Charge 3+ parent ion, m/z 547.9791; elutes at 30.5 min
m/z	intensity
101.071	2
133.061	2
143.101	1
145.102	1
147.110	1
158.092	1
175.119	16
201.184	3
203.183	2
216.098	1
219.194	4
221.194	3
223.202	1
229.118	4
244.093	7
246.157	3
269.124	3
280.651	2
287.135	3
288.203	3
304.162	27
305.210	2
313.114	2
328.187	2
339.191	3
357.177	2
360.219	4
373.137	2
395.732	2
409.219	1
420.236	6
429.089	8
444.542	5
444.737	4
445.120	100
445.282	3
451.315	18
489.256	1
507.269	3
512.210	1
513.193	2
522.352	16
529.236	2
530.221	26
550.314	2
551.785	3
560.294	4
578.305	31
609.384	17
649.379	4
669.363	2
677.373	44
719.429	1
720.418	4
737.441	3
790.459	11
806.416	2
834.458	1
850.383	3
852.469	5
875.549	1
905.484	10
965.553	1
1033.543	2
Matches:
1) [iTRAQ8plex]-DSAVLDQSAK[iTRAQ8plex] 99%
PTMs: an iTRAQ 8-plex tag on the N-terminus and an iTRAQ 8-plex tag on K10
Mass error: -2.4 ppm
Backbone bonds with an ion: 9 of 9
From protein: Rab11 family-interacting protein 5 (Rab11fip5, A0A0G2K1W1)
Residues: 1251-1260
Observed mass: 1640.915 Da
Labelled peaks:
101.071	imm(Q)
216.098	int. QS
229.118	int. LD
244.093	int. DQ
269.124	int. QSA-H2O
287.135	int. QSA
305.210	tag ion
328.187	int. VLD
357.177	int. LDQ
360.219	y4-H2O++
420.236	b1+
451.315	y1+
489.256	b2-H2O+
507.269	b2+
522.352	y2+
550.314	a3+
560.294	b3-H2O+
578.305	b3+
609.384	y3+
649.379	a4+
677.373	b4+
719.429	y4-H2O+
720.418	y4-NH3+
737.441	y4+
790.459	b5+
834.458	y5-H2O+
852.469	y5+
905.484	b6+
965.553	y6+
1033.543	b7+

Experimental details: Taxonomy: Rattus rattus. The sample: material: INS-1E insulinoma cells; strain: INS-1E. Proteins were subjected to digestion with trypsin. For these measurements the instrument was LTQ Orbitrap Velos and fragmentation was done by HCD.